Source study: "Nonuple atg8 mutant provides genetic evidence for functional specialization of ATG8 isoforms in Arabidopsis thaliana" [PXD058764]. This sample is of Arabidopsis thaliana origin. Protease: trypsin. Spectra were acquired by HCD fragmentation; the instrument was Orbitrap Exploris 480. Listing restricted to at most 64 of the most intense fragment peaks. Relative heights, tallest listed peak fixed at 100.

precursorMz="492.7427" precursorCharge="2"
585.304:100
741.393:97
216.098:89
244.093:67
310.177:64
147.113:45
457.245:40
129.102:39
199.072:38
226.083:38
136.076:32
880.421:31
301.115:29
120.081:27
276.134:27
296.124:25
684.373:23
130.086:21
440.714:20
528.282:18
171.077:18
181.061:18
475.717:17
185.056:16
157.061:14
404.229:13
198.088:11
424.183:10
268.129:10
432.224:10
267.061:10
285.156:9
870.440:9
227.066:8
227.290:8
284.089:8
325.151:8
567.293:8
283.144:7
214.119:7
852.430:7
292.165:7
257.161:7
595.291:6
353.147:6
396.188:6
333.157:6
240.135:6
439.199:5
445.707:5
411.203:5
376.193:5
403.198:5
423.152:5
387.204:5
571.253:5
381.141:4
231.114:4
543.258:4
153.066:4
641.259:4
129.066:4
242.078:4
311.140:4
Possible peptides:
* NEGVGAFYK - 99%
Elemental formula: C45H65N11O14
Theoretical neutral mass: 983.4712 Da
Mass error: -0.4 ppm
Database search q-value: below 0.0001
Ion assignments: {"immonium F": 120.08, "int. GA": 129.07, "y1-H2O": 129.10, "y1-NH3": 130.09, "immonium Y": 136.08, "y1": 147.11, "int. GVG": 214.12, "a2": 216.10, "b2-H2O": 226.08, "b2-NH3": 227.07, "b2": 244.09, "int. GAF": 276.13, "int. FY-CO": 283.14, "b3-NH3": 284.09, "int. GVGA": 285.16, "y2-H2O": 292.17, "b3": 301.12, "y2": 310.18, "int. FY": 311.14, "b5-H2O": 439.20, "y3": 457.25, "y4": 528.28, "y5": 585.30, "y6": 684.37, "y7": 741.39, "y8-H2O": 852.43, "y8": 870.44}